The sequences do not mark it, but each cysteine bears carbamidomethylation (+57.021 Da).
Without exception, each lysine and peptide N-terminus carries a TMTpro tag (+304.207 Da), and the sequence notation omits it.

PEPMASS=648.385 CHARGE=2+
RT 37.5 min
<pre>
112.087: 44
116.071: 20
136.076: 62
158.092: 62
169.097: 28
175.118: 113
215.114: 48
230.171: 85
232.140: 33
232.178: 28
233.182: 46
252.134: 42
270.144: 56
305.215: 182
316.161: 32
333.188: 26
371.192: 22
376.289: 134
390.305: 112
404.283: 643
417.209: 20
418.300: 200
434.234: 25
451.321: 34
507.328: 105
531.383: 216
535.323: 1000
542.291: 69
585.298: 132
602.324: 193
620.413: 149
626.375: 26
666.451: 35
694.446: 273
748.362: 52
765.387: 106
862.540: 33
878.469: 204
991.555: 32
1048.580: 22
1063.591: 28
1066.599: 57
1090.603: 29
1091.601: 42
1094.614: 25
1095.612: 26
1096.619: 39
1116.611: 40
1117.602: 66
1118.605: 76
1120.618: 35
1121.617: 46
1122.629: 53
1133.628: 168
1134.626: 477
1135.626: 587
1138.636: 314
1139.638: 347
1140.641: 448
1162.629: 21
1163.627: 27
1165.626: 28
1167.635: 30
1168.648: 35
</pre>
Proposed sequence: ILYPATTGR [confident, 99%]
Mods: only the fixed ones | Chemical formula: C53[13C]7H99N13[15N]2O16 | Share of listed intensity explained: 30% | Bond coverage: 7 of 8 | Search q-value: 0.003 | Source protein: Peroxiredoxin-6 (PRDX6, P30041) | Residues: 147-155 | Measured neutral mass: 1294.755 Da | Order taken from the database: P4-A5
Peak annotations: 175.118 = y1; 232.140 = y2; 333.188 = y3; 434.234 = y4; 602.324 = y6; 765.387 = y7; 878.469 = y8; 418.300 = b1; 531.383 = b2; 694.446 = b3; 862.540 = b5; 158.092 = y1-17; 215.114 = y2-17; 316.161 = y3-17; 417.209 = y4-17; 585.298 = y6-17; 748.362 = y7-17; 390.305 = a1; 666.451 = a3; 252.134 = int(PAT-18); 270.144 = int(PAT); 371.192 = int(PATT); 112.087 = imm(R-17); 136.076 = imm(Y); 305.215 = whole tag

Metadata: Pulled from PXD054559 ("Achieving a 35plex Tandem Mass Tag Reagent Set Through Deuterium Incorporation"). Biological source: Homo sapiens. The sample: material: cells. The digest was prepared with trypsin. Precursors were fragmented using HCD.